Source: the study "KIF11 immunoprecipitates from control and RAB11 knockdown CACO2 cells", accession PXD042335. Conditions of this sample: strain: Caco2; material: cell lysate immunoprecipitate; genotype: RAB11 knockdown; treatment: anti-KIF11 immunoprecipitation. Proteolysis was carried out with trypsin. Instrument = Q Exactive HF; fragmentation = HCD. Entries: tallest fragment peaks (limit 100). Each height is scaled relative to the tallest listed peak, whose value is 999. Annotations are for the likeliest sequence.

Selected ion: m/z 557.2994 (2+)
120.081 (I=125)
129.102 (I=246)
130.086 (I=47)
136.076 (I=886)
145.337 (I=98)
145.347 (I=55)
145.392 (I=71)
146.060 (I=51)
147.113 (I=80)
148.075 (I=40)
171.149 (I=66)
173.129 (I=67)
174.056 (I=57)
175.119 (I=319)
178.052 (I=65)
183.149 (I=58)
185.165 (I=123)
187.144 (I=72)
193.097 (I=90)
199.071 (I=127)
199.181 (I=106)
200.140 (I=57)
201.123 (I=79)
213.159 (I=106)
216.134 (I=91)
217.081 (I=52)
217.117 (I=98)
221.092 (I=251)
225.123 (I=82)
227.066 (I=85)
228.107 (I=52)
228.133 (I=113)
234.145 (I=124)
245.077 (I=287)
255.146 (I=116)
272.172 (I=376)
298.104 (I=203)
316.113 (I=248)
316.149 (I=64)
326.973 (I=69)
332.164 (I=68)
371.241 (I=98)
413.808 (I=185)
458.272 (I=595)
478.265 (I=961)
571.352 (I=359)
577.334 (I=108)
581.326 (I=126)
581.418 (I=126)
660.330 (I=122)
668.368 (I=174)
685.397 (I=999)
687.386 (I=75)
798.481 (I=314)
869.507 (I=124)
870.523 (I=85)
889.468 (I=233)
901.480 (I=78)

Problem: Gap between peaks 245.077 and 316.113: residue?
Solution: Gap 71.036: alanine (A), residue mass 71.037.

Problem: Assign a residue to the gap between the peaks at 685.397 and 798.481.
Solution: Here the gap is 113.084, a match for leucine or isoleucine (L/I) with its residue mass of 113.084.

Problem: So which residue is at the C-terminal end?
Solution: Arginine (R)

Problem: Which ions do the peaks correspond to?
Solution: 173.129 is internal LS-CO; 175.119 is y1+; 200.140 is internal LN-CO; 201.123 is internal LS; 217.081 is a2+; 227.066 is b2-H2O+; 228.133 is internal LN; 245.077 is b2+; 255.146 is y2-NH3+; 272.172 is y2+; 298.104 is b3-H2O+; 316.113 is b3+; 371.241 is y3+; 458.272 is y4+; 571.352 is y5+; 668.368 is y6-NH3+; 685.397 is y6+; 798.481 is y7+

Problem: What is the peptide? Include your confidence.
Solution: EDALNLSVPR, probability 0.99

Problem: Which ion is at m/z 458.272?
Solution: m/z 458.272, ion y4+, the last 4 residues (SVPR), charge 1+.

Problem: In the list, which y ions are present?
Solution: y1, y2, y3, y4, y5, y6 and y7.

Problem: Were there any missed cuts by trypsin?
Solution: It has none.

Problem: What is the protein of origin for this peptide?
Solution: Chromodomain-helicase-DNA-binding protein 7 (CHD7, Q9P2D1), residues 2389 to 2398.